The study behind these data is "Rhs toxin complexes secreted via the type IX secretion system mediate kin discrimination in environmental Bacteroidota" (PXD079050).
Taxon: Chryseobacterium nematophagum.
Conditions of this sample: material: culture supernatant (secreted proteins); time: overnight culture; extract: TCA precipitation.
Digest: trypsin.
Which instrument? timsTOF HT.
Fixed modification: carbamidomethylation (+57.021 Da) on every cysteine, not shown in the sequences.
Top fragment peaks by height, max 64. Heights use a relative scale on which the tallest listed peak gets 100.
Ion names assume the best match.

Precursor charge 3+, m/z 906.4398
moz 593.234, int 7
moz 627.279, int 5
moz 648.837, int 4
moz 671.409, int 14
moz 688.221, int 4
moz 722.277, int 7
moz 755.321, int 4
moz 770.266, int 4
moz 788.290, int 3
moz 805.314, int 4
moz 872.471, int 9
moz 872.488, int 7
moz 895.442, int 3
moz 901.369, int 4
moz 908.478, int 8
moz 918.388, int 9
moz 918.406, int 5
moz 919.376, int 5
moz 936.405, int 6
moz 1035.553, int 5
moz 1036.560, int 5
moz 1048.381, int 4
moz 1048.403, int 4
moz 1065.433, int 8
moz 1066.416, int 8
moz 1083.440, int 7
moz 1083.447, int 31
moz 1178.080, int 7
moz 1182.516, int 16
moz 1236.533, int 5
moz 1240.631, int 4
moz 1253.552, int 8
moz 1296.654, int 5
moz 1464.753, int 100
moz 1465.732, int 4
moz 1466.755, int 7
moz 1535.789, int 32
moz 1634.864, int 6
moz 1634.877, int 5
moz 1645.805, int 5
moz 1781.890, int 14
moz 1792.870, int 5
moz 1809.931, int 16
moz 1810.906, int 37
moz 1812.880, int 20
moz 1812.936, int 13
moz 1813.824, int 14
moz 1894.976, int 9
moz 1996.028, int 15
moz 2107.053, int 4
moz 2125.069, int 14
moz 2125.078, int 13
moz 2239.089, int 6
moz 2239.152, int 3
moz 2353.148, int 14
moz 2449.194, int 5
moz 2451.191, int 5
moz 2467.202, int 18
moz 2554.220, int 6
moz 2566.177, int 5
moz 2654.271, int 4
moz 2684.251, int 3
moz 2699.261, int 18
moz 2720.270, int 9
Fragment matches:
671.409 → y6
872.488 → y8 +SN
1035.553 → y9 +Y
1296.654 → y12 +GGF
648.837 → y12^2
1464.753 → y14 +PA
1535.789 → y15 +A
1634.864 → y16 +V
1781.890 → y17 +M[Oxidation]
1894.976 → y18 +I
1996.028 → y19 +T
2125.069 → y20 +E
2239.089 → y21 +N
2353.148 → y22 +N
2467.202 → y23 +N
2554.220 → y24 +S
593.234 → b5
722.277 → b6 +E
936.405 → b8 +TI
1083.440 → b9 +M[Oxidation]
1182.516 → b10 +V
1253.552 → b11 +A
2107.053 → y20-H2O
2449.194 → y23-H2O
805.314 → b7-H2O
918.388 → b8-H2O
919.376 → b8-NH3
1065.433 → b9-H2O
1066.416 → b9-NH3
1236.533 → b11-NH3
1036.560 → y9 isotope
Suggested sequence: YSNNNETIM[Oxidation]VAPAGGFYSNPELGKK
How sure: 0.99
Chemical formula: C119H181N31O40S; Precursor mass error: +6.4 ppm; Explained intensity: 57%; Cleavages seen: 15 of 24; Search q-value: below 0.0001; Order taken from the database: P12-A13, G14-F16, S18-N19, P20-K25